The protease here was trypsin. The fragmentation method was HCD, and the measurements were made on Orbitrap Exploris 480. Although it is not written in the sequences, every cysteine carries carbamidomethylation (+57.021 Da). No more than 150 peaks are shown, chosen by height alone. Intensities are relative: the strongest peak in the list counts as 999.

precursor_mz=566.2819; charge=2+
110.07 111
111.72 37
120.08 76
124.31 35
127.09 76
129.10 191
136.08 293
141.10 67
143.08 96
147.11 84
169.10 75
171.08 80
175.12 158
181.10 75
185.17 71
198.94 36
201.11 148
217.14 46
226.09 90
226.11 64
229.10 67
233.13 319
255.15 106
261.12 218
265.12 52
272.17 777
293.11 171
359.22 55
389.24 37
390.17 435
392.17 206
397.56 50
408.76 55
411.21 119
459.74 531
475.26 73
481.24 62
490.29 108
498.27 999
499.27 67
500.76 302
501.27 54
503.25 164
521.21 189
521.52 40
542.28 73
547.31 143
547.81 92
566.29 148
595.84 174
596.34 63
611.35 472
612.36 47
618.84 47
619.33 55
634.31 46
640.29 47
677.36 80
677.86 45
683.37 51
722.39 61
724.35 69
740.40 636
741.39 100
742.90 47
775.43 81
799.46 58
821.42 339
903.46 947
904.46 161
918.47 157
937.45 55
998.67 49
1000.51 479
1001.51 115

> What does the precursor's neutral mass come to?
Mass (neutral) 1130.549 Da, computed as (m/z − 1.00728) × 2.

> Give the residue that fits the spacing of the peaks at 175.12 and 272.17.
They sit 97.05 apart, and that matches proline (P) (residue mass 97.05).

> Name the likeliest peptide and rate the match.
MPYEIPEPR 0.99

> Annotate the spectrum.
immonium Y (136.08) | y1 (175.12) | a2 (201.11) | b2 (229.10) | internal PY-CO (233.13) | y2-NH3 (255.15) | internal PY (261.12) | internal YE-CO (265.12) | y2 (272.17) | internal YE (293.11) | internal PYE (390.17) | b3 (392.17) | y4-NH3 (481.24) | y4 (498.27) | y4 M+1 (499.27) | y8^2+ (500.76) | y8^2+ M+1 (501.27) | internal PYEI (503.25) | b4 (521.21) | y5 (611.35) | y5 M+1 (612.36) | y6-H2O (722.39) | y6 (740.40) | y6 M+1 (741.39) | y7 (903.46) | y7 M+1 (904.46) | y8 (1000.51) | y8 M+1 (1001.51)

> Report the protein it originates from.
Titin (TTN, A0ABM5EUM0, Pogona vitticeps), residues 34045 to 34053.